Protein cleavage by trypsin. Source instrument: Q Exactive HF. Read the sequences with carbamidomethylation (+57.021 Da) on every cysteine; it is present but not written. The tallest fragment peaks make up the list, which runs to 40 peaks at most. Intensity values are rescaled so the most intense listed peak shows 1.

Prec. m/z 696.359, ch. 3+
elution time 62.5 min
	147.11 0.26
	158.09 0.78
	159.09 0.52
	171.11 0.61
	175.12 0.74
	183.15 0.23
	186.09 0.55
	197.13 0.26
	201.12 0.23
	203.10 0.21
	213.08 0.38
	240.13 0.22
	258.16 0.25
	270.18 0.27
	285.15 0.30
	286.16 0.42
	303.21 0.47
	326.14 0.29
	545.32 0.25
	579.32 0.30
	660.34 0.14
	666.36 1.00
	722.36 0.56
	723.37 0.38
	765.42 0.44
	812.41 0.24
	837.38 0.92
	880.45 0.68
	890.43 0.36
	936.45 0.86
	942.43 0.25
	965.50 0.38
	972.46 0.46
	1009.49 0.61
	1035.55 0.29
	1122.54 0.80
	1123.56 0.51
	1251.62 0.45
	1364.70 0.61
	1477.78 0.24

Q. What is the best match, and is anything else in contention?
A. NAVTSHILEIEDVSFEKR (90%)

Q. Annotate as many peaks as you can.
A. 158.09: a2, 171.11: internal AV, 175.12: y1, 186.09: b2, 201.12: internal VT, 285.15: b3, 303.21: y2, 326.14: internal TSH, 579.32: y4, 666.36: y5, 723.37: b7, 765.42: y6, 880.45: y7, 965.50: b9, 1009.49: y8, 1251.62: y10, 1364.70: y11, 1477.78: y12